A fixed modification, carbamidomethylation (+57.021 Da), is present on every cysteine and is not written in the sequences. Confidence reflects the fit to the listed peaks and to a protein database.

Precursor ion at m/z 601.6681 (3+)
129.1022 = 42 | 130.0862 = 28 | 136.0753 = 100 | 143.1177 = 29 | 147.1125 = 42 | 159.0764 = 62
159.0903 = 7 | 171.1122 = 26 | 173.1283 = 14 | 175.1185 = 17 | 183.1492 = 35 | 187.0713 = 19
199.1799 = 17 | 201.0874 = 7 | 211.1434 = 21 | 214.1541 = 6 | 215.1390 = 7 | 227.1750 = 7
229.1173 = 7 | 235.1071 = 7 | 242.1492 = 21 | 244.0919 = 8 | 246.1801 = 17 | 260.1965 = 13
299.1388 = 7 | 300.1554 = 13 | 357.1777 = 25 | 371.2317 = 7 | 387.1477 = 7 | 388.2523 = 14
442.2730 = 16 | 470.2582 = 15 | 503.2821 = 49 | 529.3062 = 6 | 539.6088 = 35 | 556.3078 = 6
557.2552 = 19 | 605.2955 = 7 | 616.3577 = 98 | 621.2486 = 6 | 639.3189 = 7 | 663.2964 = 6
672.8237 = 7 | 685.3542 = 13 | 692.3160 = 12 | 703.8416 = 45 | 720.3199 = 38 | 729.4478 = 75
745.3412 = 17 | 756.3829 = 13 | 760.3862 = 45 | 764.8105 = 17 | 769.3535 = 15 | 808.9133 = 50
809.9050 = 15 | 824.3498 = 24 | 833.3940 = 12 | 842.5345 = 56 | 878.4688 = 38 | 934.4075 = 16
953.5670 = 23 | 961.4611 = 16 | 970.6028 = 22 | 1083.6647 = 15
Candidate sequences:
1) VAEADAYLQLLIDQIK (confidence 99%)
Calculated mass: 1801.9826 Da
Mass error: -0.1 ppm
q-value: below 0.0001
Neutral mass: 1801.982 Da
Peak labels: [(136.0753, "Y immonium"), (616.3577, "y5"), (729.4478, "y6"), (159.0764, "internal AD-CO"), (842.5345, "y7"), (503.2821, "y4"), (147.1125, "y1"), (129.1022, "y1-H2O"), (720.3199, "b7"), (143.1177, "a2"), (130.0862, "y1-NH3"), (171.1122, "b2"), (357.1777, "internal IDQ"), (953.5670, "y8-NH3"), (970.6028, "y8"), (242.1492, "internal LQ"), (187.0713, "internal AD"), (557.2552, "b6"), (199.1799, "internal LL-CO"), (961.4611, "b9"), (1083.6647, "y9"), (470.2582, "internal LIDQ"), (388.2523, "y3"), (300.1554, "b3"), (260.1965, "y2"), (833.3940, "b8"), (244.0919, "internal DQ"), (227.1750, "internal LL"), (235.1071, "internal AY"), (371.2317, "y3-NH3"), (201.0874, "internal AE"), (229.1173, "internal ID"), (387.1477, "internal AEAD"), (214.1541, "internal LQ-CO")]

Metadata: Organism(s): Nasonia vitripennis. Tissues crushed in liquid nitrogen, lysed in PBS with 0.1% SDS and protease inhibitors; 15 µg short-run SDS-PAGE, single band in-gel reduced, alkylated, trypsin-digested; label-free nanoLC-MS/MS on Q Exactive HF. Digestion enzyme: trypsin. The instrument in this experiment was Q Exactive HF.